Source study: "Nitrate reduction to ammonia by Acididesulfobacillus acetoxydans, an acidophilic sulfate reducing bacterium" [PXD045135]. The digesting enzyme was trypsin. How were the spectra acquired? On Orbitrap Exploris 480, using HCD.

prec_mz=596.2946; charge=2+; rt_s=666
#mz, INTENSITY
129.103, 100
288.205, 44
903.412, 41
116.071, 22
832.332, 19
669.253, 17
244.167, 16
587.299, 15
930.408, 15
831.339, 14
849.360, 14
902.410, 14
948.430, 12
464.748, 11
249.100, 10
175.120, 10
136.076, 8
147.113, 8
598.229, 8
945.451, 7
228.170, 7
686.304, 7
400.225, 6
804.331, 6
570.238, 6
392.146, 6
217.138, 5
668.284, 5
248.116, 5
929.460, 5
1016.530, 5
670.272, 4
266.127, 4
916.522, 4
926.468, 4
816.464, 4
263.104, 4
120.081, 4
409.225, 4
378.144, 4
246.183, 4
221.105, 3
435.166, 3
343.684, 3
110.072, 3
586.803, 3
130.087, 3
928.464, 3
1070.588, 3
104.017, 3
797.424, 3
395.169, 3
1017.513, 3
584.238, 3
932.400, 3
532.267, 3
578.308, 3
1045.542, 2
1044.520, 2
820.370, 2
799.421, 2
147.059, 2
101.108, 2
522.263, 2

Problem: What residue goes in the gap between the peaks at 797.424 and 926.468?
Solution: The difference is 129.044, which corresponds to glutamate (E), residue mass 129.043.

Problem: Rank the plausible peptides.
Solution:
- QHEGYAYVKP, probability 99%

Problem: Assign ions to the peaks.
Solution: 116.071 = y1, 244.167 = y2, 797.424 = y7, 926.468 = y8, 532.267 = y9++, 266.127 = b2, 395.169 = b3, 849.360 = b7, 948.430 = b8, 248.116 = b2-H2O, 249.100 = b2-NH3, 378.144 = b3-NH3, 435.166 = b4-NH3, 598.229 = b5-NH3, 668.284 = b6-H2O, 832.332 = b7-NH3, 101.108 = K immonium, 110.072 = H immonium, 136.076 = Y immonium

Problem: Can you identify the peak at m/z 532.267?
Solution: The peak at m/z 532.267 is the ion y9++, which here means the last 9 residues (HEGYAYVKP), charge 2+.

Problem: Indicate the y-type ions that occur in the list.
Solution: y1, y2, y7, y8 and y9.

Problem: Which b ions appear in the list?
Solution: b2, b3, b7 and b8.

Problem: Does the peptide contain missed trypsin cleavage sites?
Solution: Count: 0.